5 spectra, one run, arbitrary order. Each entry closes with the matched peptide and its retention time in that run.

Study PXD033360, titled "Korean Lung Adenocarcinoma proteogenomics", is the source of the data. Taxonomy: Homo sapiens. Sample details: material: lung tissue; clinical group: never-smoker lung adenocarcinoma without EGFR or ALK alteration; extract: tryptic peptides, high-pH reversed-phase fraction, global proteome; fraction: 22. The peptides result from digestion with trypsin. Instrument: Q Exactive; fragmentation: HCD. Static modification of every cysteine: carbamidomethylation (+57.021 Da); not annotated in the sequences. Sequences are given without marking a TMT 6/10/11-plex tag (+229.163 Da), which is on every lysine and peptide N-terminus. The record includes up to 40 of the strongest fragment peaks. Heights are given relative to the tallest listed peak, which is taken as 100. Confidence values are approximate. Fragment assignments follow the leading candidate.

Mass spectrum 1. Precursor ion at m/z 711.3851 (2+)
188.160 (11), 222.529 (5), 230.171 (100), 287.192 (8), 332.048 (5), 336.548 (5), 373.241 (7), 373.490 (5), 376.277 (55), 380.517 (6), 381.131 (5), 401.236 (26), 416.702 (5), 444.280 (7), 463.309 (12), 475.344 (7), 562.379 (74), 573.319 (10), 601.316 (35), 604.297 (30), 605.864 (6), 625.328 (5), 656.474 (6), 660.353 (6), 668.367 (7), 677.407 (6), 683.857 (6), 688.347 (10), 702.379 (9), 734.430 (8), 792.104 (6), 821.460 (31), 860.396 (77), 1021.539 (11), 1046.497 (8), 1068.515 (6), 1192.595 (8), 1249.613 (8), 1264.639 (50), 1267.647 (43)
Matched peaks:
m/z 376.277: y1
m/z 475.344: y2
m/z 562.379: y3
m/z 677.407: y4
m/z 734.430: y5
m/z 821.460: y6
m/z 1021.539: y8
m/z 287.192: b1
m/z 401.236: b2
m/z 601.316: b4
m/z 688.347: b5
m/z 860.396: b7
m/z 1046.497: b9
m/z 373.241: a2
m/z 444.280: a3
m/z 573.319: a4
m/z 660.353: a5
m/z 702.379: p-H2O++
m/z 230.171: cleaved tag
Likeliest peptide: GNAESGDSVK
Chance of being right: 99%
Elution time: 85.8 minutes

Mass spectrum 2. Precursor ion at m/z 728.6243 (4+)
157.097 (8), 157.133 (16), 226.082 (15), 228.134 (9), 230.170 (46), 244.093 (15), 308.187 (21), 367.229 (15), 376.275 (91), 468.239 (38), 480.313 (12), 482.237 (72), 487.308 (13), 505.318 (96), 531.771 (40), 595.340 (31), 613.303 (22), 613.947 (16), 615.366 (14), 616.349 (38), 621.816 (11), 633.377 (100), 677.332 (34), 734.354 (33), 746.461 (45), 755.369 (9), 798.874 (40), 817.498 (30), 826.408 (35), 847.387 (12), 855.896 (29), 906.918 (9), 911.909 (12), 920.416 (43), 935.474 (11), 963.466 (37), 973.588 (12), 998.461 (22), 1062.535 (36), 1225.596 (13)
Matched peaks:
m/z 376.275: y1
m/z 505.318: y2
m/z 633.377: y3
m/z 746.461: y4
m/z 817.498: y5
m/z 973.588: y7
m/z 367.229: b1
m/z 480.313: b2
m/z 595.340: b3
m/z 755.369: b4
m/z 826.408: b5
m/z 963.466: b6
m/z 482.237: b6++
m/z 1062.535: b7
m/z 531.771: b7++
m/z 1225.596: b8
m/z 613.303: b8++
m/z 677.332: b9++
m/z 734.354: b10++
m/z 798.874: b11++
m/z 855.896: b12++
m/z 920.416: b13++
m/z 613.947: b13+++
m/z 998.461: b15++
m/z 487.308: y2-H2O
m/z 615.366: y3-H2O
m/z 616.349: y3-NH3
m/z 308.187: y3-H2O++
m/z 847.387: b12-NH3++
m/z 911.909: b13-NH3++
m/z 935.474: a6
m/z 157.097: int VG
m/z 226.082: int NE-H2O
m/z 228.134: int GVA
m/z 244.093: int NE
m/z 230.170: cleaved tag
Likeliest peptide: HIDCAHVYQNENEVGVAIQEK
Chance of being right: 99%
Elution time: 125.5 minutes

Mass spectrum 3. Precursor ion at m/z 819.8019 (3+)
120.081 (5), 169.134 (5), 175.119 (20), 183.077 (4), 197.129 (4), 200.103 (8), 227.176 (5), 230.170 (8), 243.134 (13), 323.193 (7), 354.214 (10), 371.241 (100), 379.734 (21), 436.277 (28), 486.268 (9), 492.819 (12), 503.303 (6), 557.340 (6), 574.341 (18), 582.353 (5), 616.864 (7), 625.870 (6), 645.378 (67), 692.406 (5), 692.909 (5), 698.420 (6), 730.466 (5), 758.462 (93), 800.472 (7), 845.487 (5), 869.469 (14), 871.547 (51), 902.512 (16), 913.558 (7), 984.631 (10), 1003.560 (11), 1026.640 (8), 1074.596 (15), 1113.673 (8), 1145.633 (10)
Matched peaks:
m/z 175.119: y1
m/z 371.241: y3
m/z 486.268: y4
m/z 698.420: y6
m/z 845.487: y7
m/z 902.512: y8
m/z 1003.560: y9
m/z 1074.596: y10
m/z 1145.633: y11
m/z 503.303: b3
m/z 574.341: b4
m/z 645.378: b5
m/z 758.462: b6
m/z 871.547: b7
m/z 984.631: b8
m/z 1113.673: b9
m/z 354.214: y3-NH3
m/z 730.466: a6
m/z 169.134: int PV-CO
m/z 197.129: int PV
m/z 200.103: int AQ
m/z 227.176: int LL
m/z 243.134: int LE
m/z 120.081: imm. F
m/z 230.170: cleaved tag
Likeliest peptide: ATTAALLLEAQAATGFLVDPVR
Chance of being right: 99%
Elution time: 181.0 minutes

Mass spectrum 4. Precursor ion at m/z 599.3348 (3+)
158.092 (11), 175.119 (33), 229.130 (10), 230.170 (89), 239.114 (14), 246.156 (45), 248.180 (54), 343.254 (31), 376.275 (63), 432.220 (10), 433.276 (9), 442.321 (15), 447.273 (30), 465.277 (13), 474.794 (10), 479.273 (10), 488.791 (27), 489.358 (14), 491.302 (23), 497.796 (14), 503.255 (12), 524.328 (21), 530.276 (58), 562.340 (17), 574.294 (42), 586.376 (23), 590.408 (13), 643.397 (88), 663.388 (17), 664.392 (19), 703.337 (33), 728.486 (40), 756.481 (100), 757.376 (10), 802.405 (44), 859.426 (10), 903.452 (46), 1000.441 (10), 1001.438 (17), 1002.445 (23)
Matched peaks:
m/z 175.119: y1
m/z 246.156: y2
m/z 432.220: y4
m/z 503.255: y5
m/z 574.294: y6
m/z 703.337: y7
m/z 802.405: y8
m/z 903.452: y9
m/z 343.254: b1
m/z 442.321: b2
m/z 586.376: b4
m/z 643.397: b5
m/z 756.481: b6
m/z 447.273: b7++
m/z 497.796: b8++
m/z 158.092: y1-NH3
m/z 229.130: y2-NH3
m/z 488.791: b8-H2O++
m/z 728.486: a6
m/z 239.114: int HT
m/z 230.170: cleaved tag
Likeliest peptide: LVGSGLHTVEAAGEAR
Chance of being right: 99%
Elution time: 122.6 minutes

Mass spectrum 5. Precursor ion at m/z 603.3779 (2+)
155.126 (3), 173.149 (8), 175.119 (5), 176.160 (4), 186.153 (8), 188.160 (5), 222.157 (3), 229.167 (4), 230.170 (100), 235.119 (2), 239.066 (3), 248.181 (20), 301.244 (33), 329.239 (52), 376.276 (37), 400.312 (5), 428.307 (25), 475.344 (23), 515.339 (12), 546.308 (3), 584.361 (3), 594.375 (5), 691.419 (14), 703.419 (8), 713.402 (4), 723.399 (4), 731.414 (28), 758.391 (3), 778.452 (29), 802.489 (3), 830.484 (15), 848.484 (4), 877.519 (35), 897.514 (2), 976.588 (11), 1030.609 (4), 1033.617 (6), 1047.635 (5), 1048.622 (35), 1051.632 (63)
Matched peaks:
m/z 376.276: y1
m/z 475.344: y2
m/z 691.419: y4
m/z 778.452: y5
m/z 877.519: y6
m/z 329.239: b1
m/z 428.307: b2
m/z 515.339: b3
m/z 731.414: b5
m/z 830.484: b6
m/z 584.361: b4-H2O
m/z 713.402: b5-H2O
m/z 301.244: a1
m/z 400.312: a2
m/z 703.419: a5
m/z 802.489: a6
m/z 594.375: p-H2O++
m/z 230.170: cleaved tag
Likeliest peptide: VVSSEVK
Chance of being right: 98%
Elution time: 106.4 minutes